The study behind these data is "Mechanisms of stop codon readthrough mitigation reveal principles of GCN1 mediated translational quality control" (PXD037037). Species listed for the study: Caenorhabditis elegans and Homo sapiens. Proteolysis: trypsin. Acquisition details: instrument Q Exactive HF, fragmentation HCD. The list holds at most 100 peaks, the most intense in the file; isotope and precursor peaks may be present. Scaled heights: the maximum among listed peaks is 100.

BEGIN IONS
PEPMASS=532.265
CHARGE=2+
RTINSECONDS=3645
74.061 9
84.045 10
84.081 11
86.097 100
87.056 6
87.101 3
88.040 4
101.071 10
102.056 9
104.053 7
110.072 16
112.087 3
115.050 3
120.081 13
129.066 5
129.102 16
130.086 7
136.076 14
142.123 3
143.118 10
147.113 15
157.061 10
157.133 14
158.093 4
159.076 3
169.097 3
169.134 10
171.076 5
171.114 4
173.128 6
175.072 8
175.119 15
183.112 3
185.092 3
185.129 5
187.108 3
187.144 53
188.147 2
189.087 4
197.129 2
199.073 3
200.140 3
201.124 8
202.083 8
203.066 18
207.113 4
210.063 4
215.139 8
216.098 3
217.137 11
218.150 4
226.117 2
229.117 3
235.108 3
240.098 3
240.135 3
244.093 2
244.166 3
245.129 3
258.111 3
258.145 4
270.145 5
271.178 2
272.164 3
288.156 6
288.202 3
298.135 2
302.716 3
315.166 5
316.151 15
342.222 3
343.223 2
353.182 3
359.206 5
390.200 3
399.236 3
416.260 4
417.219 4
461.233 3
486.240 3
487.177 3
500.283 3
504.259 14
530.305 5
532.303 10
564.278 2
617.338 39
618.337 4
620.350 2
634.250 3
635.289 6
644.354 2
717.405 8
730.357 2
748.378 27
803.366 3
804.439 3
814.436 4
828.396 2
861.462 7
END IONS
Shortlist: {"SDLMSNQRI": 0.99}
Mods: none
Calculated mass: 1062.5128 Da
Explained intensity: 38%
Bonds covered: 6 of 8
Ions assigned: 84.045 (immonium Q-NH3) | 86.097 (immonium L/I) | 87.056 (immonium N) | 87.101 (immonium L/I+i) | 88.040 (immonium D) | 101.071 (immonium Q) | 104.053 (immonium M) | 112.087 (immonium R-NH3) | 175.072 (a2) | 203.066 (b2) | 271.178 (y2-NH3) | 288.156 (a3) | 288.202 (y2) | 316.151 (b3) | 399.236 (y3-NH3) | 416.260 (y3) | 486.240 (internal SNQR) | 530.305 (y4) | 617.338 (y5) | 618.337 (y5+i) | 748.378 (y6) | 861.462 (y7)
Likely interfering peptide: HM[+15.9949]MAFIEQEANEK (3+, m/z 531.91): 147.113 (y1) | 390.200 (y3) | 461.233 (y4) | 487.177 (b4) | 634.250 (b5)